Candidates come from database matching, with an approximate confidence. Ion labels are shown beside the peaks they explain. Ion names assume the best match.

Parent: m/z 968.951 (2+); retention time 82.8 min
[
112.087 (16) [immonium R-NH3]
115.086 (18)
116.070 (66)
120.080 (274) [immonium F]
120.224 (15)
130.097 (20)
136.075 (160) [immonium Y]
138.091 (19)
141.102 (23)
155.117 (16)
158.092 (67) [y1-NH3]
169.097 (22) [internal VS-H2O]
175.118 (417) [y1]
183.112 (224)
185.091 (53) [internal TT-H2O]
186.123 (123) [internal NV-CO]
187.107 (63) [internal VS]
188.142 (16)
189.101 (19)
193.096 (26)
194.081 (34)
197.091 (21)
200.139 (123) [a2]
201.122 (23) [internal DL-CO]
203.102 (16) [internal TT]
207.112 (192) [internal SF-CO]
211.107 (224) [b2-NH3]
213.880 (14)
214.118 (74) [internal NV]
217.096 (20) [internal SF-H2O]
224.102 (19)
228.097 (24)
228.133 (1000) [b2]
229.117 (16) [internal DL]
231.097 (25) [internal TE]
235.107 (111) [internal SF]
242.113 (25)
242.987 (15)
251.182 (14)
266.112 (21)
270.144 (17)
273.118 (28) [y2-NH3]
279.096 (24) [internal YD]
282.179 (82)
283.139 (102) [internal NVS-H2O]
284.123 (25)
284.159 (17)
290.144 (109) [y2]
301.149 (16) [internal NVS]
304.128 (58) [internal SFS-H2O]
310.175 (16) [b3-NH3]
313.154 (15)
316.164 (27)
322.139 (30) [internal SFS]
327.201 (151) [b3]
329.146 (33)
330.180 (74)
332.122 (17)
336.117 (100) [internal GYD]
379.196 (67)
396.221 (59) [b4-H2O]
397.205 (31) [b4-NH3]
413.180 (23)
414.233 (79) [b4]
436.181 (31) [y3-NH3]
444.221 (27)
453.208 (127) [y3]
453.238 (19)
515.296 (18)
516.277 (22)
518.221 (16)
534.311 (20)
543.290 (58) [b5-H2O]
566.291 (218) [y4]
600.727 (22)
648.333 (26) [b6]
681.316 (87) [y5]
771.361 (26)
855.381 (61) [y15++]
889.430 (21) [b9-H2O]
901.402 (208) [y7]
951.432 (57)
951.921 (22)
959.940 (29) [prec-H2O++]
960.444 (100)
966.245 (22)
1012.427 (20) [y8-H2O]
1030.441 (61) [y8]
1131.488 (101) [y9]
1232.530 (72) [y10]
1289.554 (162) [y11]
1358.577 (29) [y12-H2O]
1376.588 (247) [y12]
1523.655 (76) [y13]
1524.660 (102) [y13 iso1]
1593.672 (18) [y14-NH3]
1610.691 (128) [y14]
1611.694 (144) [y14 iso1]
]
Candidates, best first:
1. LNVSFSGTTEGYDLYDR: 99%
Share of listed intensity explained: 81% | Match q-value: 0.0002 | Residues whose order the peaks leave open: L1-N2, G11-Y12

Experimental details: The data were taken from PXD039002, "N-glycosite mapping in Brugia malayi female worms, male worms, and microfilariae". The specimen is from Brugia malayi. Experimental condition: material: whole worms; time: adult female; treatment: PNGase F deglycosylation in 18O water; extract: total tryptic peptides (no enrichment). The proteins were cleaved with trypsin. The peptide ions were fragmented by HCD; the mass spectrometer was Q Exactive.